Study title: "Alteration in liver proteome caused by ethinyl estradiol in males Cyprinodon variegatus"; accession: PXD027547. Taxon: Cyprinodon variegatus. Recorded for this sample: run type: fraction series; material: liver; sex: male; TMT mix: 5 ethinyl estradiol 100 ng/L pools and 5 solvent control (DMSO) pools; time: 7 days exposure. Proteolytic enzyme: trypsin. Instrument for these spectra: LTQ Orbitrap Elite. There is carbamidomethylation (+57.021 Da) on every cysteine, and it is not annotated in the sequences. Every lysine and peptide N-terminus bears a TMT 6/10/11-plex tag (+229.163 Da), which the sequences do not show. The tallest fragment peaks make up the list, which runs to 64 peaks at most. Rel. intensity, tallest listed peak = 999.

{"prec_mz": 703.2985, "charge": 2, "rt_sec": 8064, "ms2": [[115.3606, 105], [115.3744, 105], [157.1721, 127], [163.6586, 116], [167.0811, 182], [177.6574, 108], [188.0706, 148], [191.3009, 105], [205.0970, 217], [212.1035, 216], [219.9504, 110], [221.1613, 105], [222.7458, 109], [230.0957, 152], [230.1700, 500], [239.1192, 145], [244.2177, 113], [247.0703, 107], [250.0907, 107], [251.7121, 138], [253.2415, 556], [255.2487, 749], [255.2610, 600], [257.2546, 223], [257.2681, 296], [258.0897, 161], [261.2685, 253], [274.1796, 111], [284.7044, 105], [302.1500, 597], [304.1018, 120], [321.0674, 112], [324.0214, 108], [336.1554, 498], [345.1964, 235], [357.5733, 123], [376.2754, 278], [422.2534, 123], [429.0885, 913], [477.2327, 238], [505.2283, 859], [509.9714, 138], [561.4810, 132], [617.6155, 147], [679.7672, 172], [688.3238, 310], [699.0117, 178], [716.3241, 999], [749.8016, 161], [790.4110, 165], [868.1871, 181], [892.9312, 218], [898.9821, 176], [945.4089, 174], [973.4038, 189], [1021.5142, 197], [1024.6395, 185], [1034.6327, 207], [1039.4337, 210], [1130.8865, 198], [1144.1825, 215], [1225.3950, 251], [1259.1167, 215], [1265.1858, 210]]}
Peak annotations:
* 205.0970 = y1 +W
* 302.1500 = y2 +P
* 345.1964 = b1 +D
* 505.2283 = b2 +C
* 716.3241 = b4 +PN
* 973.4038 = b6 +PC
* 477.2327 = a2
* 688.3238 = a4
* 945.4089 = a6
* 230.1700 = cleaved tag
Interpretation: DCPNPCMPW
Conf.: 99%
Mods: only the fixed ones | Calculated monoisotopic mass: 1404.5828 Da | Precursor mass error: -0.2 ppm | Backbone bonds with an ion: 6 of 8 | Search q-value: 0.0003 | Source protein: Acid ceramidase (A0A3Q2FQP6) | Organism: Cyprinodon variegatus | Observed mass: 1404.582 Da